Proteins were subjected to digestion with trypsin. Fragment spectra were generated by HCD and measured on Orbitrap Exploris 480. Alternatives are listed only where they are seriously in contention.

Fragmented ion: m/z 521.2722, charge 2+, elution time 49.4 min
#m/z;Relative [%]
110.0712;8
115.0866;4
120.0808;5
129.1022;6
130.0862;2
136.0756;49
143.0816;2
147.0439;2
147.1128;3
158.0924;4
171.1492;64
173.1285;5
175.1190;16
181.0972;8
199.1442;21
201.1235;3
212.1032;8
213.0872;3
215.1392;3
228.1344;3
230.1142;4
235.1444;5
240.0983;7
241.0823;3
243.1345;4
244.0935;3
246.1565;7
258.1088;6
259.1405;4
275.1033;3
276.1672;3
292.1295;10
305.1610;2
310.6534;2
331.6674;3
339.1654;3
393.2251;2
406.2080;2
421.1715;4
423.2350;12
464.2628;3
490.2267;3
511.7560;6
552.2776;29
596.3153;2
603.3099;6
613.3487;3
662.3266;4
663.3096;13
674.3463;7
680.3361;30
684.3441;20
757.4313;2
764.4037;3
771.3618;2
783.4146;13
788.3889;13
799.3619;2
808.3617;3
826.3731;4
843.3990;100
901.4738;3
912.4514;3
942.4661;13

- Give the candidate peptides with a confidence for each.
  VVYQEFTR, 99%

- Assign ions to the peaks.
  843.3990,y6
171.1492,a2
136.0756,Y immonium
680.3361,y5
552.2776,y4
199.1442,b2
175.1190,y1
663.3096,y5-NH3
942.4661,y7
423.2350,y3
292.1295,internal YQ
240.0983,internal QE-H2O
258.1088,internal QE
120.0808,F immonium
230.1142,internal QE-CO
421.1715,internal YQE
259.1405,y2-NH3
158.0924,y1-NH3
826.3731,y6-NH3
662.3266,y5-H2O
276.1672,y2
331.6674,y5-H2O++
406.2080,y3-NH3

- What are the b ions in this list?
  b2.

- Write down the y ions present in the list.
  y1, y2, y3, y4, y5, y6 and y7.

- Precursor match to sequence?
  Since the calculated m/z is 521.2718, the error works out to +0.7 ppm.